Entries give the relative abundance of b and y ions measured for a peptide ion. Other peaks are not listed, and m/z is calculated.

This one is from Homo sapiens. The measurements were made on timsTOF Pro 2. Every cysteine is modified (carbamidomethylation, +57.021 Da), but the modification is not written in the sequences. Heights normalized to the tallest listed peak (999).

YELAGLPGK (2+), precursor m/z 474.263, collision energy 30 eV
- 293.113 = 623 b2
- 301.187 = 692 y3
- 471.293 = 538 y5
- 534.256 = 632 b5
- 542.330 = 734 y6
- 647.340 = 726 b6
- 655.414 = 999 y7
- 784.456 = 811 y8

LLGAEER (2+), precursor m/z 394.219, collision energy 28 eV
- 227.175 = 298 b2
- 304.162 = 377 y2
- 433.204 = 261 y3
- 504.241 = 231 y4
- 561.263 = 999 y5
- 674.347 = 386 y6

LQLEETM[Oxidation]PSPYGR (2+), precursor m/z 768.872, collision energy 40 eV
- 242.150 = 283 b2
- 355.234 = 237 b3
- 484.277 = 209 b4
- 492.257 = 270 y4
- 613.319 = 288 b5
- 676.341 = 999 y6
- 714.367 = 251 b6
- 823.377 = 386 y7
- 861.402 = 214 b7
- 924.424 = 186 y8
- 1045.487 = 214 b9
- 1053.467 = 288 y9
- 1142.540 = 149 b10
- 1182.510 = 237 y10
- 1295.594 = 270 y11

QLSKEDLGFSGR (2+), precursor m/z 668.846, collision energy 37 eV
- 319.172 = 999 y3
- 329.182 = 417 b3
- 457.277 = 437 b4
- 466.241 = 443 y4
- 523.262 = 119 y5
- 586.320 = 430 b5
- 636.346 = 767 y6
- 701.346 = 423 b6
- 751.373 = 596 y7
- 814.430 = 715 b7
- 871.452 = 318 b8
- 880.416 = 873 y8
- 1008.511 = 695 y9
- 1018.520 = 66 b9
- 1095.543 = 933 y10
- 1162.574 = 185 b11
- 1208.627 = 397 y11

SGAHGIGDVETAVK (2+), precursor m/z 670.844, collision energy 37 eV
- 410.178 = 726 b5
- 523.262 = 539 b6
- 580.284 = 466 b7
- 646.377 = 393 y6
- 695.311 = 999 b8
- 794.379 = 519 b9
- 818.425 = 473 y8
- 923.422 = 440 b10
- 931.509 = 486 y9
- 988.531 = 493 y10
- 1024.469 = 333 b11
- 1095.506 = 606 b12

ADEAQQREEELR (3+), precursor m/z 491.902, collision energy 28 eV
- 273.648 = 500 y4(2+)
- 387.151 = 386 b4
- 416.220 = 745 y6(2+)
- 480.249 = 613 y7(2+)
- 515.210 = 313 b5
- 544.278 = 513 y8(2+)
- 546.288 = 395 y4
- 579.797 = 999 y9(2+)
- 644.318 = 586 y10(2+)
- 675.331 = 336 y5
- 701.831 = 522 y11(2+)

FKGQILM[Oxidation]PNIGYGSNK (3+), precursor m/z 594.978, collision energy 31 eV
- 276.171 = 679 b2
- 405.209 = 189 y4
- 475.241 = 999 y9(2+)
- 568.273 = 650 y5
- 574.335 = 462 b5
- 625.294 = 829 y6
- 687.419 = 726 b6
- 738.378 = 631 y7
- 834.454 = 509 b7
- 852.421 = 584 y8
- 949.474 = 858 y9
- 1045.550 = 519 b9
- 1096.509 = 207 y10
- 1209.593 = 358 y11

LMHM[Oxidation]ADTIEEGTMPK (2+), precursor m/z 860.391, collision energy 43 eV
- 244.166 = 999 y2
- 382.191 = 676 b3
- 476.254 = 636 y4
- 529.226 = 555 b4
- 533.275 = 424 y5
- 662.318 = 555 y6
- 715.290 = 605 b6
- 791.360 = 797 y7
- 1005.492 = 323 y9
- 1191.556 = 626 y11
- 1338.592 = 414 y12
- 1345.576 = 515 b12
- 1476.617 = 565 b13

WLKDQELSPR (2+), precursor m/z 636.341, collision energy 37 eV
- 272.172 = 930 y2
- 359.204 = 752 y3
- 428.266 = 583 b3
- 472.288 = 841 y4
- 543.293 = 633 b4
- 601.330 = 801 y5
- 729.389 = 999 y6
- 844.416 = 633 y7
- 913.478 = 722 b7
- 972.511 = 939 y8
- 1085.595 = 326 y9

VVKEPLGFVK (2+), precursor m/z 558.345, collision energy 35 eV
- 450.271 = 142 y4
- 456.282 = 106 b4
- 563.355 = 53 y5
- 660.408 = 999 y6
- 666.419 = 121 b6
- 723.440 = 166 b7
- 789.451 = 227 y7
- 870.508 = 22 b8
- 917.545 = 350 y8
- 1016.614 = 154 y9

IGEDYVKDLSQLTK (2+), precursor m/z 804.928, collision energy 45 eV
- 248.160 = 981 y2
- 361.245 = 530 y3
- 415.182 = 265 b4
- 489.303 = 610 y4
- 576.335 = 928 y5
- 578.246 = 521 b5
- 677.314 = 707 b6
- 689.419 = 504 y6
- 804.446 = 999 y7
- 805.409 = 769 b7
- 920.436 = 300 b8
- 932.541 = 672 y8
- 1031.609 = 752 y9
- 1033.520 = 513 b9
- 1120.552 = 469 b10
- 1194.673 = 88 y10
- 1248.611 = 256 b11
- 1309.700 = 380 y11
- 1361.695 = 292 b12
- 1462.742 = 725 b13

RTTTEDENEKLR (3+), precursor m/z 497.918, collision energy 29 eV
- 288.203 = 477 y2
- 416.298 = 432 y3
- 452.230 = 477 y7(2+)
- 460.251 = 585 b4
- 516.751 = 999 y8(2+)
- 545.341 = 342 y4
- 589.294 = 459 b5
- 659.383 = 486 y5
- 704.321 = 630 b6
- 788.426 = 189 y6
- 947.406 = 252 b8
- 1076.449 = 675 b9

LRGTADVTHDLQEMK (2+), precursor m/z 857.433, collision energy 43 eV
- 407.196 = 999 y3
- 535.254 = 541 y4
- 614.326 = 680 b6
- 648.339 = 541 y5
- 763.365 = 333 y6
- 814.442 = 139 b8
- 900.424 = 833 y7
- 1066.528 = 361 b10
- 1100.541 = 860 y9
- 1307.670 = 694 b12

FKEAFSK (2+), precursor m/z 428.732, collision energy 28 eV
- 234.145 = 249 y2
- 276.171 = 217 b2
- 381.213 = 298 y3
- 405.213 = 400 b3
- 452.250 = 599 y4
- 476.250 = 116 b4
- 581.293 = 999 y5
- 623.319 = 185 b5
- 709.388 = 61 y6
- 710.351 = 237 b6